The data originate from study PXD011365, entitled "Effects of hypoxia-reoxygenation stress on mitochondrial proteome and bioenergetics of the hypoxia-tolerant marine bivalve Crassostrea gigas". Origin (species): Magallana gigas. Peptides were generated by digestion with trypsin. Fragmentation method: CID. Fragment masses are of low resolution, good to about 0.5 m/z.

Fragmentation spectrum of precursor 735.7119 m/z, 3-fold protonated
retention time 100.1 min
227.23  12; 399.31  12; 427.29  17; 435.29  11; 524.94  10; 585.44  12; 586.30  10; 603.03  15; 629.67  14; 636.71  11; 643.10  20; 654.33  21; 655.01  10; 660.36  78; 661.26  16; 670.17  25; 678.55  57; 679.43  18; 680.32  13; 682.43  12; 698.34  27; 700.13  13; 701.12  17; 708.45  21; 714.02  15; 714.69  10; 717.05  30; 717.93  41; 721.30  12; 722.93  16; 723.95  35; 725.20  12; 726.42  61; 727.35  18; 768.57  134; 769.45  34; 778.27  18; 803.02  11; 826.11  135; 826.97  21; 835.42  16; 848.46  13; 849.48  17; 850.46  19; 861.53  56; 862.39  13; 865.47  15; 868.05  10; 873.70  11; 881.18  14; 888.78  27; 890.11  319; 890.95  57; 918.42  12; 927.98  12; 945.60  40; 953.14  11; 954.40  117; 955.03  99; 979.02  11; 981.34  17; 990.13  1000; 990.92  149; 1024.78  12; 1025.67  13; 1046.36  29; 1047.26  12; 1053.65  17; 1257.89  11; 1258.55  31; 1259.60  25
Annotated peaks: [(768.57, "y14²⁺"), (826.11, "y15²⁺"), (861.53, "y16²⁺"), (890.11, "y17²⁺"), (954.40, "y18²⁺"), (990.13, "y19²⁺"), (1046.36, "y20²⁺"), (698.34, "y20³⁺"), (670.17, "b7"), (945.60, "y18-H2O²⁺")]
Best match: IIAEGAN[+0.9840]GPTTMGADKIFLER
Confidence: very likely
Other possibilities: none
Mods: deamidation on N7 | Formula: C96H157N25O32S | Theoretical neutral mass: 2204.1147 Da | Precursor mass error: -0.4 ppm | Measured neutral mass: 2204.114 Da | Order not shown by the fragments: G8-R21